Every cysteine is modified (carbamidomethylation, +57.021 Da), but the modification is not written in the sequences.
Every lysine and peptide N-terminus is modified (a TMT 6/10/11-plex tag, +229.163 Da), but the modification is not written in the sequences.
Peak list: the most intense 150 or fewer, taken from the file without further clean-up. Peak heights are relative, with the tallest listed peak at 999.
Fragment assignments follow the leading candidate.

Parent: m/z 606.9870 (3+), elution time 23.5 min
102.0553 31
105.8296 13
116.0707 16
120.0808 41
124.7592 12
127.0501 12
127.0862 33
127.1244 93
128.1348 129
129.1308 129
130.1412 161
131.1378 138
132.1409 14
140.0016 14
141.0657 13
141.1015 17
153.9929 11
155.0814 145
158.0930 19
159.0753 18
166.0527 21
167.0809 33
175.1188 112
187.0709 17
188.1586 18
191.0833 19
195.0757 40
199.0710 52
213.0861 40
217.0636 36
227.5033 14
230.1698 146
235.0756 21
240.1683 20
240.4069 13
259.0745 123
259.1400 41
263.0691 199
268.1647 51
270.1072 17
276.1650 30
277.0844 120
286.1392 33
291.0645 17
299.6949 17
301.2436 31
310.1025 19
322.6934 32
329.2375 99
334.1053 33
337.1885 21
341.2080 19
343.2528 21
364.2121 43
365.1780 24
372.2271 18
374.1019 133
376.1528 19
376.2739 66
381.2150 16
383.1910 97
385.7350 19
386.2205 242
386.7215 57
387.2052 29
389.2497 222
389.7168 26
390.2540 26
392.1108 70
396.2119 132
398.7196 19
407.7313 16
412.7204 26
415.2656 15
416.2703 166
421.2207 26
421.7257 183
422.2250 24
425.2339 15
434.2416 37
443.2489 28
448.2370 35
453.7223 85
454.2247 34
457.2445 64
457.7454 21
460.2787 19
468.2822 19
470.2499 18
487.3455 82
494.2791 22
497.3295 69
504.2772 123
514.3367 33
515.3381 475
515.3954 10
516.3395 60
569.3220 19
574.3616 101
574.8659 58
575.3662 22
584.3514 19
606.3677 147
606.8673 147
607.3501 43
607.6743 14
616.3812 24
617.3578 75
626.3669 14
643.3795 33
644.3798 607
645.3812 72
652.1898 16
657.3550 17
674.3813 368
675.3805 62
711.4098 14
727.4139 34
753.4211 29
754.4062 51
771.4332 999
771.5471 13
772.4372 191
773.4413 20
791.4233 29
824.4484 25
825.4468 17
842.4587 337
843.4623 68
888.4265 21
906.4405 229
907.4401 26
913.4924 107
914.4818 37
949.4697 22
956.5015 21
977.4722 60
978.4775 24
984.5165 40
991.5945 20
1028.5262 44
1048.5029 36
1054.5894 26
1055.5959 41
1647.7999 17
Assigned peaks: 175.1188 is y1 +R; 276.1650 is y2 +T; 389.2497 is y3 +L; 504.2772 is y4 +D; 617.3578 is y5 +I; 674.3813 is y6 +G; 771.4332 is y7 +P; 386.2205 is y7^2+; 842.4587 is y8 +A; 913.4924 is y9 +A; 1028.5262 is y10 +D; 329.2375 is b1 +V; 416.2703 is b2 +S; 515.3381 is b3 +V; 644.3798 is b4 +E; 791.4233 is b5 +M(+15.99); 906.4405 is b6 +D; 977.4722 is b7 +A; 1048.5029 is b8 +A; 158.0930 is y1-17; 259.1400 is y2-17; 372.2271 is y3-17; 657.3550 is y6-17; 753.4211 is y7-18; 754.4062 is y7-17; 824.4484 is y8-18; 497.3295 is b3-18; 626.3669 is b4-18; 727.4139 is b5-64; 888.4265 is b6-18; 984.5165 is b8-64; 301.2436 is a1; 487.3455 is a3; 616.3812 is a4; 127.0862 is int(PG-28); 155.0814 is int(PG); 159.0753 is int(DA-28); 187.0709 is int(DA); 235.0756 is int(M(+15.99)D-28); 259.0745 is int(EM(+15.99)-18); 263.0691 is int(M(+15.99)D); 268.1647 is int(PGI); 277.0844 is int(EM(+15.99)); 286.1392 is int(GID); 334.1053 is int(M(+15.99)DA); 374.1019 is int(EM(+15.99)D-18); 376.1528 is int(VEM(+15.99)); 383.1910 is int(PGID); 392.1108 is int(EM(+15.99)D); 443.2489 is int(IDLT); 102.0553 is imm(E); 230.1698 is tag ion; 127.1244 is tag reporter; 128.1348 is tag reporter; 129.1308 is tag reporter; 130.1412 is tag reporter; 131.1378 is tag reporter; 132.1409 is tag reporter isotope; 386.7215 is y7^2+ isotope; 390.2540 is y3 isotope; 516.3395 is b3 isotope; 645.3812 is b4 isotope; 675.3805 is y6 isotope; 772.4372 is y7 isotope; 773.4413 is y7 2nd isotope; 825.4468 is y8-18 isotope; 843.4623 is y8 isotope; 907.4401 is b6 isotope; 978.4775 is b7 isotope
What it could be:
1. VSVEM(+15.99)DAAPGIDLTR [0.99]
Mods: oxidation on M5
Precursor mass error: -0.2 ppm
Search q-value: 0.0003
Measured neutral mass: 1817.939 Da
Stretches of unproven order: none

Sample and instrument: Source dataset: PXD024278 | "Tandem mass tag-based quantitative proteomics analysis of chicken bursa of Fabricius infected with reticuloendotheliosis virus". Organism(s): Gallus gallus. Cleaved with trypsin. Measured on Q Exactive Plus (HCD).